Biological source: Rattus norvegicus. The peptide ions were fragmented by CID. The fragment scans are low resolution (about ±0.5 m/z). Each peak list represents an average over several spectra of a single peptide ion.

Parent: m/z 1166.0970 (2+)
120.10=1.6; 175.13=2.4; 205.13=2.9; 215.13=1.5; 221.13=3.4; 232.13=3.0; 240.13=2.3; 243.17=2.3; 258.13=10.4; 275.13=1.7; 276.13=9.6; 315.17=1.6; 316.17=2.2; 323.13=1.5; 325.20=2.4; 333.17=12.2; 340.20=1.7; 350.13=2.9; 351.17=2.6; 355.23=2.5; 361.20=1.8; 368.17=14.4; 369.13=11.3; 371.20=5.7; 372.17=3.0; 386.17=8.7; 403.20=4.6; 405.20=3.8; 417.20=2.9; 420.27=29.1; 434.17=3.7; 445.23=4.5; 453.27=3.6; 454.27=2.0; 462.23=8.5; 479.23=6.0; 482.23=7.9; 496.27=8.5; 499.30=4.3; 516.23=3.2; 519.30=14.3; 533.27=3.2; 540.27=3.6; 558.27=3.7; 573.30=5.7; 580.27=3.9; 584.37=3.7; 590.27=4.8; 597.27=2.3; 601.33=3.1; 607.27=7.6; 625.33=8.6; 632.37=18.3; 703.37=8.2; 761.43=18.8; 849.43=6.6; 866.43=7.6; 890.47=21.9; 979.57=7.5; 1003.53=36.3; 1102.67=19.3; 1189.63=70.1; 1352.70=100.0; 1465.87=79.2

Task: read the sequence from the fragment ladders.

The precursor m/z of 1166.0970 at charge 2+ translates to a neutral mass of 2330.179 Da.

y ladder, read from the C-terminal end, beginning with water plus a proton (19.018):
y1 175.13: +156.11 = R
y2 232.13: +57.00 = G
y3 333.17: +101.04 = T
y4 420.27: +87.10 = S
y5 519.30: +99.03 = V
y6 632.37: +113.07 = L/I
y7 761.43: +129.06 = E
y8 890.47: +129.04 = E
y9 1003.53: +113.06 = L/I
y10 1102.67: +99.14 = V
y11 1189.63: +86.96 = S
y12 1352.70: +163.07 = Y
y13 1465.87: +113.17 = L/I
From the final y ion to the whole peptide (MH+): 865.32 = an unassigned stretch

b series (read from the N-terminus; start 1.007, a proton):
b2 221.13: +220.12 = a gap, perhaps G + Y
b3 368.17: +147.04 = F
b4 496.27: +128.10 = K/Q
b5 625.33: +129.06 = E
b7 866.43: +241.10 = a gap, perhaps K/Q + L/I
b8 979.57: +113.14 = L/I

Result: [220.12]F(K/Q)E[241.10]LYSVLEELVSTGR, incomplete where a mass is shown. L stands for leucine or isoleucine, which have the same mass.

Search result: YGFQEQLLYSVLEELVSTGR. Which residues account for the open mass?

YG weighs 220.085, for the gap of 220.12.
QL weighs 241.143, for the gap of 241.10.
The whole peptide comes to 2330.179 Da, against 2330.179 measured.

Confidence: secure
Fragment matches: {"immonium F": 120.10, "y_1": 175.13, "y_2-NH3": 215.13, "b_2": 221.13, "y_2": 232.13, "y_3-H2O": 315.17, "y_3-NH3": 316.17, "y_3": 333.17, "a_3": 340.20, "b_3-H2O": 350.13, "b_3": 368.17, "y_4-NH3": 403.20, "y_4": 420.27, "b_4-NH3": 479.23, "b_4": 496.27, "y_5": 519.30, "a_5": 597.27, "b_5-H2O": 607.27, "b_5": 625.33, "y_6": 632.37, "y_7": 761.43, "b_7-NH3": 849.43, "b_7": 866.43, "y_8": 890.47, "b_8": 979.57, "y_9": 1003.53, "y_10": 1102.67, "y_11": 1189.63, "y_12": 1352.70, "y_13": 1465.87}